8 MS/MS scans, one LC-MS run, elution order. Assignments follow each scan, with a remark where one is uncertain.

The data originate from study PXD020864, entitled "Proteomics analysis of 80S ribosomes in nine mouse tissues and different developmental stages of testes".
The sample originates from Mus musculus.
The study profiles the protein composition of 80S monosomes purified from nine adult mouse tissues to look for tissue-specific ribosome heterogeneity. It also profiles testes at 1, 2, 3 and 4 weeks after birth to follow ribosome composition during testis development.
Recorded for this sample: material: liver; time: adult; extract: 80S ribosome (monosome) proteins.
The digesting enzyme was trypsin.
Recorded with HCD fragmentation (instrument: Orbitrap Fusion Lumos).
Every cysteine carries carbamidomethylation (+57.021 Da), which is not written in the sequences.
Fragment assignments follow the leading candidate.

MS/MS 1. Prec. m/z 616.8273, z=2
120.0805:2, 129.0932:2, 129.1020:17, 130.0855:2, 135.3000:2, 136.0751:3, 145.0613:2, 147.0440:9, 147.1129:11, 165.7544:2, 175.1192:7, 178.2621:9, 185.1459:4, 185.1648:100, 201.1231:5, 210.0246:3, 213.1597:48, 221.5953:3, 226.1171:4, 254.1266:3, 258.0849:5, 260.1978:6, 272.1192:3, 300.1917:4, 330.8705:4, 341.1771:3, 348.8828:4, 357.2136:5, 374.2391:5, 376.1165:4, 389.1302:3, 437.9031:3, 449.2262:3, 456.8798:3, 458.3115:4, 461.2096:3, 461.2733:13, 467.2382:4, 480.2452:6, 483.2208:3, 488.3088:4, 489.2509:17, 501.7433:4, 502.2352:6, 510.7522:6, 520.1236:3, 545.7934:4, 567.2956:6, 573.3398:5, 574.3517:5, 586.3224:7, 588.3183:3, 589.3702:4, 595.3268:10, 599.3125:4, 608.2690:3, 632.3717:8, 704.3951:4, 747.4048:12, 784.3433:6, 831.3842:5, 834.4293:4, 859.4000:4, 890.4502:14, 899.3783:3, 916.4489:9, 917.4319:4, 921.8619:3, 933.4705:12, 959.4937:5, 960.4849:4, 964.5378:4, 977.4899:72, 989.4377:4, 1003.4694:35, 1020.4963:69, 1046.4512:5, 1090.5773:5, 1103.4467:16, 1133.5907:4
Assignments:
y_1+: 147.1129
y_2+: 260.1978
y_3+: 374.2391
y_4+: 461.2733
y_5+: 632.3717
y_6+: 747.4048
y_8+: 933.4705
y_8++: 467.2382
y_9+: 1020.4963
y_9++: 510.7522
y_10+: 1133.5907
y_10++: 567.2956
b_2+: 213.1597
b_3+: 300.1917
b_4+: 357.2136
y_1-H2O+: 129.1020
y_1-NH3+: 130.0855
y_8-NH3+: 916.4489
y_9-NH3+: 1003.4694
y_9-H2O++: 501.7433
y_9-NH3++: 502.2352
a_2+: 185.1648
internal-SG: 145.0613
internal-LS: 201.1231
internal-SGED: 389.1302
Top hit: VLSGEDK[Carbamyl]SNIK, probable
Backbone bonds with an ion: 10 of 10

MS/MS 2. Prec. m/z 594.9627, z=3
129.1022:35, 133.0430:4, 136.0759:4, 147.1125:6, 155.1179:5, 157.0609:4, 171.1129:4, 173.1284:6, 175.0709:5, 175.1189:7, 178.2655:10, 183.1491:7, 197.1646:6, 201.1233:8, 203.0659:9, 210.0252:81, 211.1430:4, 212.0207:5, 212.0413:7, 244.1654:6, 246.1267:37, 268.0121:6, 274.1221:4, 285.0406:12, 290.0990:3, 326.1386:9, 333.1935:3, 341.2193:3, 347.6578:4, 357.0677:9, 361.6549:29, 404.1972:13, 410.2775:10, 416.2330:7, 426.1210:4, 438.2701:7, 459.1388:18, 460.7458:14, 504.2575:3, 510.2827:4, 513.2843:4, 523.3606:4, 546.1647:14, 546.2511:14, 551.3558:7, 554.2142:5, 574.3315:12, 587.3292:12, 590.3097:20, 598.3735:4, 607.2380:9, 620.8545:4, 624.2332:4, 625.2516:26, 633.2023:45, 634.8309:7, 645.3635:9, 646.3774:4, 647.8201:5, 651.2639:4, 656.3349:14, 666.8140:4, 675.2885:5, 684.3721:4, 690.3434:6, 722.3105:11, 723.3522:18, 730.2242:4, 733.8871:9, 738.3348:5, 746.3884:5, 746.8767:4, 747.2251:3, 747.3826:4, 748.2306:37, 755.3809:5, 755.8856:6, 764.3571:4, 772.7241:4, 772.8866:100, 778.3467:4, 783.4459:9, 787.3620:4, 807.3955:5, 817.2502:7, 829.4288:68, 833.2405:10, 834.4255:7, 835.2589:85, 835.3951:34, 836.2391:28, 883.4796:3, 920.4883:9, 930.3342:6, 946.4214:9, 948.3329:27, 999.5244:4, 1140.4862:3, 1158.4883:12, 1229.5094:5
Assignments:
y_1+: 175.1189
y_7+: 883.4796
y_10++: 656.3349
y_12++: 755.3809
b_2+: 274.1221
b_11++: 666.8140
b_12++: 723.3522
y_10-NH3++: 647.8201
y_12-H2O++: 746.3884
y_12-NH3++: 746.8767
a_1+: 133.0430
a_2+: 246.1267
imm(Y): 136.0759
y_12-NH3++ M+1: 747.3826
y_12++ M+1: 755.8856
Top hit: CLPTPK[Carbamyl]CHTPPLYR, unlikely

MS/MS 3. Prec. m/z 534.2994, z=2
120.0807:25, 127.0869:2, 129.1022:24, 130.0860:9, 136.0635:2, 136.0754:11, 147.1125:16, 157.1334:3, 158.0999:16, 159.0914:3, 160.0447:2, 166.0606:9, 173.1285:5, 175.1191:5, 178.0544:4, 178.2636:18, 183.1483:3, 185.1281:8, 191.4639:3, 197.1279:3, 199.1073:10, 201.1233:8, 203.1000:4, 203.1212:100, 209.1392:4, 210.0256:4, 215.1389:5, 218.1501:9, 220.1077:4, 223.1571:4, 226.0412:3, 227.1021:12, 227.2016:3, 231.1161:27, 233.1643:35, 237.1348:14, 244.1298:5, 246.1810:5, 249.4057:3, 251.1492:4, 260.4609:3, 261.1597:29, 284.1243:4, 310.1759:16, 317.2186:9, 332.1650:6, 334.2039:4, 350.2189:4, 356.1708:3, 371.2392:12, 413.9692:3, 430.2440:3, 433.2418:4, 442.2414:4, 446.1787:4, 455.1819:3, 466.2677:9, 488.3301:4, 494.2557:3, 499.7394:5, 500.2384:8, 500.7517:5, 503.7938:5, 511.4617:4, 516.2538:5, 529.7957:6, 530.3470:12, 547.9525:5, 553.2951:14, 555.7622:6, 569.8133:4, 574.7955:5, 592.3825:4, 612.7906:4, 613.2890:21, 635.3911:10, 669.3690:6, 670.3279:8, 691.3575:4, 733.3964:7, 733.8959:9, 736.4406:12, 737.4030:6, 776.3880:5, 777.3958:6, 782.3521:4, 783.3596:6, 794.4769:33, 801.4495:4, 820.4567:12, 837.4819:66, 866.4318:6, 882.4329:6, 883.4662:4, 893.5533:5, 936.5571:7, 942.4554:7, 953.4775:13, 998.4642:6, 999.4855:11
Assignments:
y_1+: 147.1125
y_3+: 317.2186
y_5+: 635.3911
y_6+: 736.4406
y_7+: 837.4819
y_8+: 936.5571
b_2+: 231.1161
b_3+: 332.1650
y_1-H2O+: 129.1022
y_1-NH3+: 130.0860
y_7-NH3+: 820.4567
a_2+: 203.1212
imm(F): 120.0807
Top hit: MVTTFK[Carbamyl]GIK, probable
Backbone bonds with an ion: 6 of 8; Source protein: Fatty acid-binding protein, liver (Fabp1, P12710); Taxon: Mus musculus

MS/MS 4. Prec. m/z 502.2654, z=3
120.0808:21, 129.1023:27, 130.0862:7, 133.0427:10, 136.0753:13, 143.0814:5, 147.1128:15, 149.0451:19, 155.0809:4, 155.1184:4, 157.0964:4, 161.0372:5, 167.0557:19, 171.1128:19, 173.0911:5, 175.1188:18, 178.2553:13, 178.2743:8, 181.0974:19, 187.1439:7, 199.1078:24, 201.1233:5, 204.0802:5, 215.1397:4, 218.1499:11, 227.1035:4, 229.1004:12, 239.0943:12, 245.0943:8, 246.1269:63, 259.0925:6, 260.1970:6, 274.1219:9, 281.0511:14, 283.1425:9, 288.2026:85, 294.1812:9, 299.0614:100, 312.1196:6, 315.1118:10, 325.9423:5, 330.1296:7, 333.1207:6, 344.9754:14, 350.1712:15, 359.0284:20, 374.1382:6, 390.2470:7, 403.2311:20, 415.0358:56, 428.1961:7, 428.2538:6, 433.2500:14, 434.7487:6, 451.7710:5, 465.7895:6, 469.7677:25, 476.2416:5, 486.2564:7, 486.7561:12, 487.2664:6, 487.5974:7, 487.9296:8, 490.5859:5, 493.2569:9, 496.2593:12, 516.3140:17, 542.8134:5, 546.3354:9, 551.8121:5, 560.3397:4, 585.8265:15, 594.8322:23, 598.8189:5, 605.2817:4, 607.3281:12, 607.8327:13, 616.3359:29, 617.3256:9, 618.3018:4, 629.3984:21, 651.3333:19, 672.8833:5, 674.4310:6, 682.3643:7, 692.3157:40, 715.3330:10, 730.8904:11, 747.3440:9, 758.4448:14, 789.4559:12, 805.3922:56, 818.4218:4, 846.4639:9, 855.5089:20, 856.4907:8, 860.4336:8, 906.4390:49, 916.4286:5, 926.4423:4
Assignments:
y_1+: 175.1188
y_3+: 433.2500
y_4+: 546.3354
y_5+: 674.4310
y_6+: 789.4559
y_7++: 451.7710
y_9++: 551.8121
y_10++: 616.3359
y_11++: 672.8833
b_2+: 274.1219
y_9-H2O++: 542.8134
y_10-H2O++: 607.3281
a_1+: 133.0427
a_2+: 246.1269
p-H2O+++: 496.2593
y_10-H2O++ M+1: 607.8327
Top hit: CIEEAIDKLSK[Carbamyl]R, likely

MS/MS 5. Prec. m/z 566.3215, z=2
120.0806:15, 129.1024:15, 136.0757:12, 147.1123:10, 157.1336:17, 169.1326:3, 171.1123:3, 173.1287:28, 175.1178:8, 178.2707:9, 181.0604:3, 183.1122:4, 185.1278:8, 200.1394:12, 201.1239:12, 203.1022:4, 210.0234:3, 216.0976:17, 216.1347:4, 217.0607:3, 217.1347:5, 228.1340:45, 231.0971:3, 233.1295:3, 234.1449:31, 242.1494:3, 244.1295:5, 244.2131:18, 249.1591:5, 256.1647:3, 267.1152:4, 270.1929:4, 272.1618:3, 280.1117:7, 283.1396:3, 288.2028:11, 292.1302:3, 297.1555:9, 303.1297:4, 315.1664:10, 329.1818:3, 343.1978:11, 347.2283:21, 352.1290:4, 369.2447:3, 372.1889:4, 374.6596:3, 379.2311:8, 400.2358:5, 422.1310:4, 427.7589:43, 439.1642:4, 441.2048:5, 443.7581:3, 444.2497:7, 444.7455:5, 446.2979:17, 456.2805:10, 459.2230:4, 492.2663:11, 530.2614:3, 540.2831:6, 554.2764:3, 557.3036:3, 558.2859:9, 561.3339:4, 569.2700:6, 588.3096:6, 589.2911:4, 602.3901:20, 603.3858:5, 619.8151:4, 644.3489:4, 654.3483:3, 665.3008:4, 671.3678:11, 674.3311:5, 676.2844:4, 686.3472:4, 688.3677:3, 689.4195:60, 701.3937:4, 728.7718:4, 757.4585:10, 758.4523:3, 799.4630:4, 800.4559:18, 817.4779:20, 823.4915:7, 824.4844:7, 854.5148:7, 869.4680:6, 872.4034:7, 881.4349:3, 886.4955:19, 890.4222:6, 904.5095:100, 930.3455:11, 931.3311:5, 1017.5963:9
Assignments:
y_1+: 147.1123
y_2+: 234.1449
y_3+: 347.2283
y_4+: 446.2979
y_6+: 602.3901
y_7+: 689.4195
y_8+: 817.4779
y_9+: 904.5095
y_10+: 1017.5963
b_2+: 228.1340
b_3+: 315.1664
b_5+: 530.2614
b_7+: 686.3472
y_1-H2O+: 129.1024
y_2-H2O+: 216.1347
y_8-H2O+: 799.4630
y_8-NH3+: 800.4559
y_8-H2O++: 400.2358
y_9-H2O+: 886.4955
y_9-H2O++: 443.7581
y_9-NH3++: 444.2497
b_3-H2O+: 297.1555
b_6-H2O+: 569.2700
a_2+: 200.1394
internal-IS-CO: 173.1287
internal-IS-H2O: 183.1122
internal-IS: 201.1239
internal-SQ: 216.0976
internal-SGV: 244.1295
internal-GVV: 256.1647
internal-SQS: 303.1297
internal-ISQ: 329.1818
internal-SGVV: 343.1978
internal-QSGV: 372.1889
Top hit: [Carbamyl]-AISQSGVVISK, likely

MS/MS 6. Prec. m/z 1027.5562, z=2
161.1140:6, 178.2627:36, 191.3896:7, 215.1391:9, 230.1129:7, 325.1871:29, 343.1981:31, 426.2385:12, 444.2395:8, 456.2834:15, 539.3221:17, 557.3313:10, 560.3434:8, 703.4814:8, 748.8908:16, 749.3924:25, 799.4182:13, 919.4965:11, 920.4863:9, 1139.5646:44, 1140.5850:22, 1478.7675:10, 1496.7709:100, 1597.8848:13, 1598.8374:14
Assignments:
y_9+: 919.4965
y_11+: 1139.5646
y_14+: 1496.7709
y_14++: 748.8908
y_15++: 799.4182
b_2+: 215.1391
b_3+: 343.1981
b_4+: 456.2834
b_5+: 557.3313
y_14-H2O+: 1478.7675
b_3-H2O+: 325.1871
b_5-H2O+: 539.3221
internal-TQ: 230.1129
y_14++ M+1: 749.3924
Top hit: ITQLTPFIGYAGGKTQTEK picked at isotope +1, probable
Backbone bonds with an ion: 6 of 18; Source protein: Long-chain fatty acid transport protein 2 (Slc27a2, O35488); Taxon: Mus musculus

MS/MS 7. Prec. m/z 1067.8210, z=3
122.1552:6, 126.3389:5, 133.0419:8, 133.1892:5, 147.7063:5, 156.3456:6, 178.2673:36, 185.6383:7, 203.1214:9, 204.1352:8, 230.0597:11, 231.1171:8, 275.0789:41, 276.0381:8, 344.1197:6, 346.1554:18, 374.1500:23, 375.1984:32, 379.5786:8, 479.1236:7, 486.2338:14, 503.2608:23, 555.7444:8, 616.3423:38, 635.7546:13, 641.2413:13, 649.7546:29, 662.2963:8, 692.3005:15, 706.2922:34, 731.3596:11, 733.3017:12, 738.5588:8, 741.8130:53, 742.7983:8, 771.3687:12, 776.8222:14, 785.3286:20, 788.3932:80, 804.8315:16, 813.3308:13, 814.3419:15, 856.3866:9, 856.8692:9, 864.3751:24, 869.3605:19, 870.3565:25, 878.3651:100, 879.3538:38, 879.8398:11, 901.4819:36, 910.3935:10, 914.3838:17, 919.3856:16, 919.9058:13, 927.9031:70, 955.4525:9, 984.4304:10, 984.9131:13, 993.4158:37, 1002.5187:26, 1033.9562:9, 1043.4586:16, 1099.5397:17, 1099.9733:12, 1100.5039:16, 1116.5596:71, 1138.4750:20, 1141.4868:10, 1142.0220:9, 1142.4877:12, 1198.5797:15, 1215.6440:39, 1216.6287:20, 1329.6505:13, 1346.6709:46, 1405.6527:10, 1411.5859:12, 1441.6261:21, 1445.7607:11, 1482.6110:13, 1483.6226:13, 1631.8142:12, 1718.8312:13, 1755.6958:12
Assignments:
y_2+: 204.1352
y_4+: 375.1984
y_5+: 503.2608
y_6+: 616.3423
y_7+: 731.3596
y_8+: 788.3932
y_9+: 901.4819
y_10+: 1002.5187
y_11+: 1116.5596
y_12+: 1215.6440
y_13+: 1346.6709
y_14+: 1445.7607
y_16+: 1631.8142
y_17+: 1718.8312
b_2+: 275.0789
b_3+: 374.1500
b_7+: 813.3308
b_8+: 914.3838
b_10+: 1138.4750
b_11++: 649.7546
b_12+: 1411.5859
b_12++: 706.2922
b_13+: 1482.6110
b_13++: 741.8130
b_14++: 785.3286
b_16+: 1755.6958
b_16++: 878.3651
b_17++: 927.9031
b_18++: 993.4158
b_20++: 1099.9733
y_5-NH3+: 486.2338
y_8-NH3+: 771.3687
y_11-NH3+: 1099.5397
y_13-NH3+: 1329.6505
y_27-NH3++: 1405.6527
b_11-NH3++: 641.2413
b_13-NH3++: 733.3017
b_14-NH3++: 776.8222
b_15-H2O++: 804.8315
b_16-H2O++: 869.3605
b_17-NH3++: 919.3856
b_18-H2O++: 984.4304
b_18-NH3++: 984.9131
b_19-H2O++: 1033.9562
b_21-H2O++: 1141.4868
a_1+: 133.0419
a_3+: 346.1554
internal-VM-CO: 203.1214
internal-VM: 231.1171
b_13+ M+1: 1483.6226
Top hit: CNVSNTHTSHCLASGEVMVNTLGDLQGNGK picked at isotope +1, confident
Backbone bonds with an ion: 21 of 29; Source protein: Selenium-binding protein 2 (Selenbp2, Q63836); Taxon: Mus musculus

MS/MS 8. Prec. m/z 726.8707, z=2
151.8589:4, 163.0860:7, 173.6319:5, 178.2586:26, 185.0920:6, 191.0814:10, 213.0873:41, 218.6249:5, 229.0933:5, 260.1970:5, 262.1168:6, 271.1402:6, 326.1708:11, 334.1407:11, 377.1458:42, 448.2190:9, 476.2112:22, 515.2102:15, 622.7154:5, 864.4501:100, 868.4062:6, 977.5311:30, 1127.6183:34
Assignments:
y_7+: 864.4501
y_8+: 977.5311
b_1+: 191.0814
b_2+: 262.1168
b_3+: 377.1458
b_4+: 476.2112
a_1+: 163.0860
a_4+: 448.2190
Top hit: [Carbamyl]-FADVIPMNLPHR, possible